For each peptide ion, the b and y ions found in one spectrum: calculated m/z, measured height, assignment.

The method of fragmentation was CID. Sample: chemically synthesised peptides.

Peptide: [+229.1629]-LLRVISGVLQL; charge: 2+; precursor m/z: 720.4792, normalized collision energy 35
343.254 4 b1
456.338 5 b2
484.826 2 b7^2+
492.814 2 y9^2+
529.334 2 y5
534.361 9 b8^2+
549.356 2 y10^2+
590.903 28 b9^2+
612.439 5 b3
654.932 100 b10^2+
711.508 26 b4
729.451 3 y7
824.592 4 b5
911.624 6 b6
968.645 2 b7
984.620 2 y9
1067.714 10 b8
1097.704 6 y10
1180.798 15 b9

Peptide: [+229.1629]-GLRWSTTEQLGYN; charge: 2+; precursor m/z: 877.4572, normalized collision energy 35
400.276 1 b2
466.230 2 y4
516.295 2 b7^2+
556.377 4 b3
580.817 12 b8^2+
594.288 1 y5
644.846 43 b9^2+
701.388 56 b10^2+
729.899 100 b11^2+
734.365 1 y12^2+
742.456 2 b4
811.430 79 b12^2+
824.378 3 y7
829.488 5 b5
930.536 2 b6
1031.583 4 b7
1160.626 17 b8
1198.537 1 y10
1288.685 13 b9
1354.639 1 y11
1401.769 4 b10
1458.790 6 b11

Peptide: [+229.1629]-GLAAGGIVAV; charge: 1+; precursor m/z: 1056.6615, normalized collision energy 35
400.276 7 b2
471.313 13 b3
542.350 14 b4
599.371 10 b5
656.393 32 b6
657.393 5 y8
769.477 79 b7
770.477 8 y9
868.545 100 b8
939.582 78 b9

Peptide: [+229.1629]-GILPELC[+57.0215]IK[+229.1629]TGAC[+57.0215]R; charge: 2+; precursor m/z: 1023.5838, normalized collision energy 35
287.192 4 b1
400.276 29 b2
463.208 2 y4
513.360 41 b3
564.256 5 y5
610.413 1 b4
654.360 5 y9^2+
739.455 15 b5
741.960 2 b9^2+
767.408 21 y11^2+
792.483 2 b10^2+
820.994 2 b11^2+
823.950 18 y12^2+
852.539 7 b6
856.513 2 b12^2+
880.492 3 y13^2+
921.514 10 y6
936.528 7 b13^2+
1012.570 3 b7
1034.598 6 y7
1125.654 4 b8
1194.628 12 y8
1307.713 18 y9
1436.755 5 y10
1482.912 6 b9
1533.808 100 y11
1583.959 2 b10
1640.981 1 b11
1646.892 27 y12
1759.976 3 y13
1872.049 5 b13

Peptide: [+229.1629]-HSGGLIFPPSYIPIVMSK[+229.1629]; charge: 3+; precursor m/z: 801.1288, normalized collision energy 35
341.198 1 b5^2+
376.276 8 y1
397.740 3 b6^2+
452.280 16 y6^2+
463.308 11 y2
471.274 6 b7^2+
508.822 2 y7^2+
519.800 4 b8^2+
568.304 2 b4
594.348 15 y3
611.843 4 b10^2+
681.388 6 b5
682.396 3 y10^2+
693.417 36 y4
730.923 68 y11^2+
749.916 100 b12^2+
794.472 2 b6
854.985 11 b14^2+
903.553 68 y6
904.519 47 b15^2+
941.541 42 b7
970.039 14 b16^2+
1013.555 13 b17^2+
1016.638 4 y7
1018.079 2 y17^2+
1179.701 1 y8
1363.786 3 y10
1385.741 1 b11
1460.838 3 y11
1498.826 10 b12